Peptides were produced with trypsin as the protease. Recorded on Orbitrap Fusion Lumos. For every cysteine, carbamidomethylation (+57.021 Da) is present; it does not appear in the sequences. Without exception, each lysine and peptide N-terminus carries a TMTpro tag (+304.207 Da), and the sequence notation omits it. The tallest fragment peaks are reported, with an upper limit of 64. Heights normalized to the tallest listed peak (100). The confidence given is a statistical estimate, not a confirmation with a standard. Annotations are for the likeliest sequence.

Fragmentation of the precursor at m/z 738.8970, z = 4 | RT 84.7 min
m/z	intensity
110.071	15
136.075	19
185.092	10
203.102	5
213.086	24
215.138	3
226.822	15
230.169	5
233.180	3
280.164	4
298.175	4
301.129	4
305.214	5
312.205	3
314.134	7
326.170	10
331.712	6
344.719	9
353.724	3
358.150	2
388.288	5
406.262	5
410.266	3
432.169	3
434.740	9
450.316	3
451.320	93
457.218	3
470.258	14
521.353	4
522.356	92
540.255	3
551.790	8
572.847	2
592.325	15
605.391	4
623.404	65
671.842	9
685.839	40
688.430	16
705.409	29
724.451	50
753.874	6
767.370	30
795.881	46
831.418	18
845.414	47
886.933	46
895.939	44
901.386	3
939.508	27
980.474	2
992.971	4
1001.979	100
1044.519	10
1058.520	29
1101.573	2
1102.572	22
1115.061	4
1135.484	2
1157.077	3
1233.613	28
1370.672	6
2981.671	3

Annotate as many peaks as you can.
y1 +K (451.320), y2 +A (522.356), y3 +T (623.404), y3++ (312.205), y4 +T (724.451), b1 +T (406.262), b3 +GE (592.325), b4 +L (705.409), b6 +YA (939.508), b7 +Y (1102.572), b8 +M (1233.613), b9 +H (1370.672), b9++ (685.839), b10++ +Y (767.370), b11++ +G (795.881), b12++ +V (845.414), b13++ +T (895.939), b15++ +PD (1001.979), b16++ +L (1058.520), b17++ +L (1115.061), y3-H2O (605.391), y4-H2O++ (353.724), y5-H2O++ (410.266), y8-H2O++ (572.847), b13-H2O++ (886.933), b15-H2O++ (992.971), PD-CO internal (185.092), TT internal (203.102), PD internal (213.086), LT internal (215.138), VTP-H2O internal (280.164), VTP internal (298.175), HY internal (301.129), TPD internal (314.134), PDL internal (326.170), HYG internal (358.150), YMH internal (432.169), HYGV internal (457.218), imm(H) (110.071), imm(Y) (136.075), tag ion (305.214)

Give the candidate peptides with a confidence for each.
TGELYAYMHYGVTPDLLTTAK
Estimated probability: 0.99

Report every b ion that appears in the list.
b1, b3, b4, b6, b7, b8, b9, b10, b11, b12, b13, b15, b16 and b17.

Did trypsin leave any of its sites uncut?
No missed sites.